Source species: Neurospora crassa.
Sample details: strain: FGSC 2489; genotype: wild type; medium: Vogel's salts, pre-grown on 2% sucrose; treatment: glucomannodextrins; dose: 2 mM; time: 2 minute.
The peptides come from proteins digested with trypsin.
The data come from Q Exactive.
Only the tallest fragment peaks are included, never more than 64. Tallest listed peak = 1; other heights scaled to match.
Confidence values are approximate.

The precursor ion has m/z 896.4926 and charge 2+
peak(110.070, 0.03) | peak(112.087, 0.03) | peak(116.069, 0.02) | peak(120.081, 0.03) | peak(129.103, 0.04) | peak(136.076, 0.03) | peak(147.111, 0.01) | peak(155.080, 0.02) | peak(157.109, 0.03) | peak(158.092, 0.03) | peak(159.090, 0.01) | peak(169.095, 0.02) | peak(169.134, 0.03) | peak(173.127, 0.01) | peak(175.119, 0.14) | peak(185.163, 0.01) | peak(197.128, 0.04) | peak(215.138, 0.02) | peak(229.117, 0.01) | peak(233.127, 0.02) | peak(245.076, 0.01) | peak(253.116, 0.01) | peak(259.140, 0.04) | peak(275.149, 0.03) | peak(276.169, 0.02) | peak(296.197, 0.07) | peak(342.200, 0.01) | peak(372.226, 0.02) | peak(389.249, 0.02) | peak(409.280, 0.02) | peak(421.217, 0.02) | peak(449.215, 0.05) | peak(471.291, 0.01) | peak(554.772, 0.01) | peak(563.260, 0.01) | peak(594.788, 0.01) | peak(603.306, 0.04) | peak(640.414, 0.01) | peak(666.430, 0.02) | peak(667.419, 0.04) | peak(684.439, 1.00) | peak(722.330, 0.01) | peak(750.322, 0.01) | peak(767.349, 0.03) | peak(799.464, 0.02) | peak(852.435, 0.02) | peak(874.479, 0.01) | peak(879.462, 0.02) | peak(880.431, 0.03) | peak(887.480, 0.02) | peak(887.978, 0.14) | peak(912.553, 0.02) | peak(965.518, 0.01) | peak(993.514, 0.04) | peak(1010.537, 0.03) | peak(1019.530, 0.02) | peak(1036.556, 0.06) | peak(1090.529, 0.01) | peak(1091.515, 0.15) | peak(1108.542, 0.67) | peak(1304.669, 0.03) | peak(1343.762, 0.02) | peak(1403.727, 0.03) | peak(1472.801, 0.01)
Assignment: RYENGFILDPVVITR (prob. 0.99)
Modified residues: none; Molecular formula: C82H130N22O23; Matched intensity: 88%; Cleavages seen: 12 of 14; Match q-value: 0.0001; Protein: Inosine-5'-monophosphate dehydrogenase (NCU03117, Q7SFX7); Protein positions: 121-135; Species: Neurospora crassa; Measured neutral mass: 1790.971 Da; Order not shown by the fragments: R1-Y2, G5-F6
Labelled peaks:
- 684.439: y6
- 1108.542: b9
- 1091.515: b9-17
- 887.978: prec-17^2
- 175.119: y1
- 296.197: internal PVV
- 449.215: b3
- 197.128: internal PV
- 259.140: y2-17
- 993.514: b8
- 603.306: b10^2
- 667.419: y6-17
- 157.109: y1-18
- 880.431: b7
- 120.081: F immonium
- 136.076: Y immonium
- 112.087: R-17 immonium
- 169.134: internal PV-28
- 767.349: b6
- 1403.727: b12
- 158.092: y1-17
- 1304.669: b11
- 372.226: y3-17
- 276.169: y2
- 1343.762: y12
- 887.480: prec-18^2
- 666.430: y6-18
- 799.464: y7
- 389.249: y3
- 215.138: internal IT
- 852.435: a7
- 912.553: y8
- 421.217: a3
- 409.280: internal PVVI
- 965.518: a8
- 1090.529: b9-18
- 563.260: b4
- 554.772: b9^2
- 750.322: b6-17
- 342.200: internal ILD
- 471.291: y4-17
- 594.788: b10-17^2
- 1472.801: y13
- 229.117: internal LD